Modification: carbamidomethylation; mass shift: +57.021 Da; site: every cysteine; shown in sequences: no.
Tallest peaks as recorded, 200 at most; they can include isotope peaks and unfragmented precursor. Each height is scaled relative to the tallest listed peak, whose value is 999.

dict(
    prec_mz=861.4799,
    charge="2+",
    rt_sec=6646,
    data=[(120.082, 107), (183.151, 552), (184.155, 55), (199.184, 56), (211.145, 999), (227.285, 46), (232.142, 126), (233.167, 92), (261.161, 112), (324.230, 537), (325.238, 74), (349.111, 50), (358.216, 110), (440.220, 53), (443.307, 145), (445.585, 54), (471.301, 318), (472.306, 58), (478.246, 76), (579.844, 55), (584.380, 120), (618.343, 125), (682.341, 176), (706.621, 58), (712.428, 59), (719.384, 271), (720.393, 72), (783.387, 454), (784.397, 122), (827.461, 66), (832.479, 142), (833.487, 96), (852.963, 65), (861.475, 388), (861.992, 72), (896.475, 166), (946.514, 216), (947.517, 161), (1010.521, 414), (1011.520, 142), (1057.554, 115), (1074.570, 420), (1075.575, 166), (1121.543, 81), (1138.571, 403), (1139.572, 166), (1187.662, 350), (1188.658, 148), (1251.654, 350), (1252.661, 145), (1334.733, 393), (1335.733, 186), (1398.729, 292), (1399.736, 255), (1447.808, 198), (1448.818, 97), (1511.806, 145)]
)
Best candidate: PLLFLQNITGFM[+15.9949]VGR
ID confidence: near certain
Could also be: none found
Share of listed intensity explained: 93%
Backbone bonds with an ion: 10 of 14
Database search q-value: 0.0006
From protein: Methylcrotonoyl-CoA carboxylase beta chain, mitochondrial (MCCC2, Q9HCC0)
Residues: 397-411
Cleavage: one end was not made by the enzyme
Annotated peaks: 232.142 -> y(2), 478.246 -> y(4), 682.341 -> y(6), 783.387 -> y(7), 896.475 -> y(8), 1010.521 -> y(9), 1138.571 -> y(10), 1251.654 -> y(11), 1398.729 -> y(12), 1511.806 -> y(13), 211.145 -> b(2), 324.230 -> b(3), 471.301 -> b(4), 584.380 -> b(5), 618.343 -> y(6)-CH4SO, 719.384 -> y(7)-CH4SO, 832.479 -> y(8)-CH4SO, 440.220 -> y(8)-NH3 2+, 946.514 -> y(9)-CH4SO, 1074.570 -> y(10)-CH4SO, 1121.543 -> y(10)-NH3, 1187.662 -> y(11)-CH4SO, 1334.733 -> y(12)-CH4SO, 1447.808 -> y(13)-CH4SO, 183.151 -> a(2), 443.307 -> a(4), 852.963 -> prec-NH3 2+, 861.475 -> prec 2+, 233.167 -> internal-LF-CO, 261.161 -> internal-LF, 120.082 -> immonium F, 184.155 -> a(2) M+1, 472.306 -> b(4) M+1, 720.393 -> y(7)-CH4SO M+1, 784.397 -> y(7) M+1, 833.487 -> y(8)-CH4SO M+1, 947.517 -> y(9)-CH4SO M+1, 1011.520 -> y(9) M+1, 1075.575 -> y(10)-CH4SO M+1, 1139.572 -> y(10) M+1, 1188.658 -> y(11)-CH4SO M+1, 1252.661 -> y(11) M+1, 1335.733 -> y(12)-CH4SO M+1, 1399.736 -> y(12) M+1, 1448.818 -> y(13)-CH4SO M+1

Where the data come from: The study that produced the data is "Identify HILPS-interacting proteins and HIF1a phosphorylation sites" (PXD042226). The specimen is from Homo sapiens. Recorded for this sample: material: RNA pull-down eluate; treatment: bait: biotinylated antisense HILPS RNA (control). The peptides result from digestion with trypsin. Mass spectrometer: Q Exactive. Fragmentation method: HCD.